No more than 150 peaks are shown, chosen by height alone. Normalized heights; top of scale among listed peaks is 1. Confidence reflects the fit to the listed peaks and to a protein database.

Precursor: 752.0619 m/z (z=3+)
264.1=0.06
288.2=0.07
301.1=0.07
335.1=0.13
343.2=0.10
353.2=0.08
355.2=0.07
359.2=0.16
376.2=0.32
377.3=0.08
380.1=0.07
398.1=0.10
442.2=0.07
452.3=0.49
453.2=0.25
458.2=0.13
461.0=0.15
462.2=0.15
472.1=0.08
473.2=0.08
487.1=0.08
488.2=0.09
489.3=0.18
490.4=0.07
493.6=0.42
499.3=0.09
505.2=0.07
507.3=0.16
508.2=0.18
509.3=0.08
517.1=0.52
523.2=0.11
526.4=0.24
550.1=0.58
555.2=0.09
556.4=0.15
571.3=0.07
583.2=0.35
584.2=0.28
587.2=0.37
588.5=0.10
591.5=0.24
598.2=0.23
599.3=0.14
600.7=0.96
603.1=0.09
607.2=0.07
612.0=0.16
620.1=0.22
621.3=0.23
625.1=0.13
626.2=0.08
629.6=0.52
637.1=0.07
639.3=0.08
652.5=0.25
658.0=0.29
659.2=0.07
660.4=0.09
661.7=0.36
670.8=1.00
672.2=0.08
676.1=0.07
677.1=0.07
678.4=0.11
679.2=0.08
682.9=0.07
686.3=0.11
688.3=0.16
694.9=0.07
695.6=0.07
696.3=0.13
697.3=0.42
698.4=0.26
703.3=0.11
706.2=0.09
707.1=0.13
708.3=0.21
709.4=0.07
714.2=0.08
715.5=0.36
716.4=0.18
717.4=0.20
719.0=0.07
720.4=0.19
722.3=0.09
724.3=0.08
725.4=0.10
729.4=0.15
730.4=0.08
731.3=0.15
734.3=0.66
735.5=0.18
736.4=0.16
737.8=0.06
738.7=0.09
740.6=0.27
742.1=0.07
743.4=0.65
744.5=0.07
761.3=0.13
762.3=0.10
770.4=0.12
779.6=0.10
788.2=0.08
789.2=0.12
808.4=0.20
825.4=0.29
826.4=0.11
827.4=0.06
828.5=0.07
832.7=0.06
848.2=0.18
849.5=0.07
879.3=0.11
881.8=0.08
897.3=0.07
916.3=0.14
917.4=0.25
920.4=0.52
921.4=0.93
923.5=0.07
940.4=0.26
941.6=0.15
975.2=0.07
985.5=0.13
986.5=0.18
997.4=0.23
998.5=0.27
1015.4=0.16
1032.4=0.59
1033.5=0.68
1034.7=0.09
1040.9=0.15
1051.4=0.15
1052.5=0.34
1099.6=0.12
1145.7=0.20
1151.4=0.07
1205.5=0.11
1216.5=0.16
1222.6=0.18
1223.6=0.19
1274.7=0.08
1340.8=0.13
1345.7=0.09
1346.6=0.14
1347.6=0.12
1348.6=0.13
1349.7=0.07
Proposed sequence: (+229.16)-APSIVQDGPQPSSGLEGMVR - high, 99%
PTMs: a TMT 6/10/11-plex tag on the N-terminus
Monoisotopic mass: 2253.1626 Da
Precursor error: +0.6 ppm
Intensity explained: 19%
Cleavages seen: 11 of 19
Source protein: FERM, ARHGEF and pleckstrin domain-containing protein 2 (FARP2, O94887)
Position in protein: 1031-1050
Protein's organism: Homo sapiens
Neutral mass: 2253.164 Da
Order not shown by the fragments: S3-I4, P9-Q10, G14-R20
Assigned peaks: 301.1 -> b1, 380.1 -> b2-H2O, 398.1 -> b2, 517.1 -> y10(2+), 598.2 -> b4, 612.0 -> b10(2+), 629.6 -> y12(2+), 658.0 -> y13(2+), 660.4 -> b11(2+), 697.3 -> b5, 715.5 -> y14(2+), 761.3 -> y7, 808.4 -> b6-NH3, 825.4 -> b6, 826.4 -> b6 iso1, 848.2 -> y8, 923.5 -> b7-NH3, 940.4 -> b7, 941.6 -> b7 iso1, 997.4 -> b8, 1032.4 -> y10, 1222.6 -> b10

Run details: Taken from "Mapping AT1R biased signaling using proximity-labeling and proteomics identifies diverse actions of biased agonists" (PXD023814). The sample was prepared from Homo sapiens. The digest was prepared with trypsin. Fragmentation: CID. The fragment scans are low resolution (about ±0.5 m/z).